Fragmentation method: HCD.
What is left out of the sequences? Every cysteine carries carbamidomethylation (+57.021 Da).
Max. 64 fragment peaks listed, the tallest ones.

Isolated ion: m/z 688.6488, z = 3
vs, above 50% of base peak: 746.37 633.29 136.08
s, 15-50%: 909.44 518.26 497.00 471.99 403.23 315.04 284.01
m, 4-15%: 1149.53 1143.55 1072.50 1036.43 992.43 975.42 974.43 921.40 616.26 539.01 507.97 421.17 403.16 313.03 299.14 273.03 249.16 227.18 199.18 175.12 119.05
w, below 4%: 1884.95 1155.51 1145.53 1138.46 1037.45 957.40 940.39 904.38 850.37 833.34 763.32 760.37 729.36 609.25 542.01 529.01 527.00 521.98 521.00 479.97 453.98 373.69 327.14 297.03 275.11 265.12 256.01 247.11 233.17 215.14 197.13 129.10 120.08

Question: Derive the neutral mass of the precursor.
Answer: The value is 2062.925 Da, the product of (m/z − 1.00728) and 3.

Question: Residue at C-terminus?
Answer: R, that is, arginine.

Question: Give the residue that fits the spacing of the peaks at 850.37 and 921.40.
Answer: The spacing of 71.03 matches alanine (A), whose residue mass is 71.04.

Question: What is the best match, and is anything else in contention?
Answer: EYQLNDSAAYYLN[Deamidated]DLDR, secure

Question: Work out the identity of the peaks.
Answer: 136.08: immonium Y, 175.12: y1+, 265.12: a2+, 275.11: b2-H2O+, 299.14: int YY-CO, 327.14: int YY, 373.69: y6++, 403.16: b3-H2O+, 403.23: y3+, 421.17: b3+, 518.26: y4+, 616.26: y5-NH3+, 633.29: y5+, 729.36: y6-NH3+, 746.37: y6+, 763.32: b6+, 833.34: b7-NH3+, 850.37: b7+, 904.38: b8-NH3+, 909.44: y7+, 921.40: b8+, 974.43: b9-H2O+, 975.42: b9-NH3+, 992.43: b9+, 1072.50: y8+, 1138.46: b10-NH3+, 1143.55: y9+, 1155.51: b10+

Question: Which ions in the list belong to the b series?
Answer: b3, b6, b7, b8, b9 and b10.

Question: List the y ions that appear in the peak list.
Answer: y1, y3, y4, y5, y6, y7, y8 and y9.

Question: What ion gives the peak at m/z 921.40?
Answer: At m/z 921.40 the ion is b8+, which denotes the first 8 residues (EYQLNDSA), charge 1+.

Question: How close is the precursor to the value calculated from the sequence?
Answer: The calculated m/z is 688.6446, so the error is +6.1 ppm.